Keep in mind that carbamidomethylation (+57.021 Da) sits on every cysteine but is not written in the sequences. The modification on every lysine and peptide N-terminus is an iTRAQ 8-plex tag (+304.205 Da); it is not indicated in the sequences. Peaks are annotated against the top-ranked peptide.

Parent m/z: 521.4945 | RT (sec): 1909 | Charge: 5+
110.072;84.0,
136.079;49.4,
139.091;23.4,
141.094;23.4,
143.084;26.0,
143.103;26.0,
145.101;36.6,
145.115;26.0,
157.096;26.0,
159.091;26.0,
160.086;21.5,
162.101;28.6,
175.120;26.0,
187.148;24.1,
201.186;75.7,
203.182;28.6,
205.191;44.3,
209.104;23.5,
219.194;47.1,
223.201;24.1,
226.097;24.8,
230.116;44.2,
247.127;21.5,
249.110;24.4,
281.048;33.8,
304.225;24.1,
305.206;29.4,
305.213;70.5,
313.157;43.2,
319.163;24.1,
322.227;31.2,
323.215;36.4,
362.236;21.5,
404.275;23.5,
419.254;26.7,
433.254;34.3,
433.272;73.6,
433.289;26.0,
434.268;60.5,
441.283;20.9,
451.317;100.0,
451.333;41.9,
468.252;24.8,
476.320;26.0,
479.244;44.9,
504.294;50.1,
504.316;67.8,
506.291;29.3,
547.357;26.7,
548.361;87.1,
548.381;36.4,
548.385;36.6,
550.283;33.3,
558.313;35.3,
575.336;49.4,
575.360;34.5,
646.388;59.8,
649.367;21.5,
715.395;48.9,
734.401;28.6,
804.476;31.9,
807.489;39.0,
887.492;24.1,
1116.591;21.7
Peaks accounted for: 451.317 (y1) | 548.361 (y2) | 807.489 (y5) | 433.272 (b1) | 504.316 (b2) | 575.336 (b3) | 646.388 (b4) | 558.313 (b3-NH3) | 715.395 (b5-H2O) | 887.492 (b7-H2O) | 1116.591 (b9-H2O) | 476.320 (a2) | 547.357 (a3) | 230.116 (int. AAS) | 110.072 (H immonium) | 305.213 (tag ion)
Putative IDs:
- QAAASATQTIAAAQHAASTPK (confidence 90%)
Modified residues: only the fixed ones; Formula: C97[13C]14H187N33[15N]2O36; Calculated mass: 2602.4288 Da; Precursor error: +2.8 ppm; Explained intensity: 36%; Cleavages seen: 7 of 20; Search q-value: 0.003; Protein's organism: Felis catus; Stretches of unproven order: S5-A16, A17-T19

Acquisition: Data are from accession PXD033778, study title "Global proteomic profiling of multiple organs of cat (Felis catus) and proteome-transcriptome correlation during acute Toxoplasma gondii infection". Taxonomy: Felis catus. Sample details: time: 7 days post-infection. Proteins were subjected to digestion with trypsin. For these measurements the instrument was TripleTOF 5600.